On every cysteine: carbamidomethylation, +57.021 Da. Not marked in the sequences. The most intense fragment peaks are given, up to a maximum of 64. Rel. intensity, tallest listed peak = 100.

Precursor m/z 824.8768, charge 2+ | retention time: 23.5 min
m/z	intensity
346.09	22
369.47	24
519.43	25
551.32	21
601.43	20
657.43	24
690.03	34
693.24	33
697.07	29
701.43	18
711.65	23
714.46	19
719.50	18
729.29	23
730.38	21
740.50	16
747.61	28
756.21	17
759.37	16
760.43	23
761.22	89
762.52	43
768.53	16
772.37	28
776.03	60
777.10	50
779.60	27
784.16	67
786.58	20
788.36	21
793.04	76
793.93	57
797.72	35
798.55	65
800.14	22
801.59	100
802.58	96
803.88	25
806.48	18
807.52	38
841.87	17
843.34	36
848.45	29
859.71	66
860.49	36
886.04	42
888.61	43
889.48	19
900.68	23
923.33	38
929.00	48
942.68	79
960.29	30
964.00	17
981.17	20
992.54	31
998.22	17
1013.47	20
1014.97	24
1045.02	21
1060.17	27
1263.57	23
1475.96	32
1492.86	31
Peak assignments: 801.59 is b8, 888.61 is b9, 1492.86 is y17, 992.54 is y12, 848.45 is y10, 657.43 is b6, 714.46 is b7, 889.48 is b9 isotope
Top hit: RSVCPGGSSPGSSSGGGR
How sure: 90%
Not ruled out: none in contention
Modifications: only the fixed ones | Elemental formula: C62H105N25O26S | Theoretical neutral mass: 1647.7383 Da | Precursor mass error: +0.4 ppm | Cleavages seen: 5 of 17 | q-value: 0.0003 | From protein: Ankyrin repeat domain-containing protein SOWAHC (SOWAHC, Q53LP3) | Residues: 218-235 | Stretches of unproven order: S2-G6, P10-R18

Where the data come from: The sample material stems from Homo sapiens. The sample: strain: 38HK (HPV38 E6/E7-transformed keratinocytes); material: nuclear protein extract; extract: tandem affinity purification (IgG then calmodulin). Digestion enzyme: trypsin. MS instrument: LTQ Orbitrap Elite | fragmentation: CID. Fragment tolerance: 0.5 m/z.